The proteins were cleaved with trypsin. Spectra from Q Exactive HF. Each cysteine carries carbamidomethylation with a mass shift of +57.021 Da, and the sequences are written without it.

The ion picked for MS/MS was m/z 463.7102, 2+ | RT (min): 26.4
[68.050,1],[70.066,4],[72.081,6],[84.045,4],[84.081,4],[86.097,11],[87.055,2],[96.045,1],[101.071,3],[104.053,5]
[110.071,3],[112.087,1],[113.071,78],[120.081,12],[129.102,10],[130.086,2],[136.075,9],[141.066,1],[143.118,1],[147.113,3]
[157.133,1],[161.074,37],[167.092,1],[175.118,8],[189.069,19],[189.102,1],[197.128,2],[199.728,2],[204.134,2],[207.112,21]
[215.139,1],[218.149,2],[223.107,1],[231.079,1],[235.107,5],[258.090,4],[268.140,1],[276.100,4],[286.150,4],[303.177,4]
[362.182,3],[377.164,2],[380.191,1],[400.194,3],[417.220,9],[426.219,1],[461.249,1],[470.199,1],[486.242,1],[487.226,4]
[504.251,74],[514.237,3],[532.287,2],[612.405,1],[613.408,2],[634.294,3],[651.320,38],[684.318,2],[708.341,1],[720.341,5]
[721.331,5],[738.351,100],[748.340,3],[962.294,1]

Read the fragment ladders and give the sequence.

In neutral form, the 2+ precursor at m/z 463.7102 has a mass of 925.406 Da.

Here is the y series, read from the C-terminus and starting from water plus a proton (19.018):
y1 175.118: +156.100 = R
y2 303.177: +128.059 = Q
y3 417.220: +114.043 = N
y4 504.251: +87.031 = S
y5 651.320: +147.069 = F
y6 738.351: +87.031 = S
Intact peptide (MH+) less the final y ion: 188.06 = possibly G + M, or S + T

b ladder (N-terminus first), start = proton (1.007):
b2 189.069: +188.062 = possibly G + M, or S + T
b3 276.100: +87.031 = S

From these steps alone: (188.062 Da)SFSNQR.

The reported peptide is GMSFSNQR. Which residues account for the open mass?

188.062 Da is GM, whose residues add up to 188.062.
The whole peptide comes to 925.408 Da, against 925.406 measured.

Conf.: almost certain
Assignments: 175.118 is y1; 303.177 is y2; 417.220 is y3; 504.251 is y4; 651.320 is y5; 738.351 is y6; 189.069 is b2; 276.100 is b3; 286.150 is y2-NH3; 400.194 is y3-NH3; 486.242 is y4-H2O; 487.226 is y4-NH3; 634.294 is y5-NH3; 720.341 is y6-H2O; 721.331 is y6-NH3; 258.090 is b3-H2O; 161.074 is a2; 207.112 is internal SF-CO; 235.107 is internal SF; 84.045 is immonium Q-NH3; 87.055 is immonium N; 101.071 is immonium Q; 104.053 is immonium M; 112.087 is immonium R-NH3; 120.081 is immonium F